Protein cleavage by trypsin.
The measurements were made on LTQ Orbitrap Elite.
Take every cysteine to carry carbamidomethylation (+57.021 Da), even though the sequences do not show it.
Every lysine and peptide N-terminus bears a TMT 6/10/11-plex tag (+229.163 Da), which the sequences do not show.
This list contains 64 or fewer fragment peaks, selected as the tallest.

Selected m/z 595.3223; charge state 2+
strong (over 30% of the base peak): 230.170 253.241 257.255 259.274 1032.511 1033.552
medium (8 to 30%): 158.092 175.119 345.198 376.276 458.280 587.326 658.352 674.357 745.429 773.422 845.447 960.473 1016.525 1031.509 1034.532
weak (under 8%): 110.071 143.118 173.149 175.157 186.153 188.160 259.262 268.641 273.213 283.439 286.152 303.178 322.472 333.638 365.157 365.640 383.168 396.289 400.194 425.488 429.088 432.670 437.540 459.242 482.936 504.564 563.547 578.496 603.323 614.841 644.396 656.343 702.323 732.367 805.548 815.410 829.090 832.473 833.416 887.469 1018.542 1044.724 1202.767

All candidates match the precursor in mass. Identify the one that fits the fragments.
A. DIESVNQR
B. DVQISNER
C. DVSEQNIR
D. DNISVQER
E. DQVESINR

Option A. Matched b and y ions per candidate: 11 for A, 3 for B, 3 for C, 4 for D and 3 for E.

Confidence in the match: firm, 99%
Peak annotations: 158.092 (y1-NH3) | 175.119 (y1) | 230.170 (intact tag) | 286.152 (y2-NH3) | 303.178 (y2) | 345.198 (b1) | 400.194 (y3-NH3) | 458.280 (b2) | 587.326 (b3) | 603.323 (y5) | 656.343 (b4-H2O) | 674.357 (b4) | 732.367 (y6) | 745.429 (a5) | 773.422 (b5) | 845.447 (y7) | 887.469 (b6)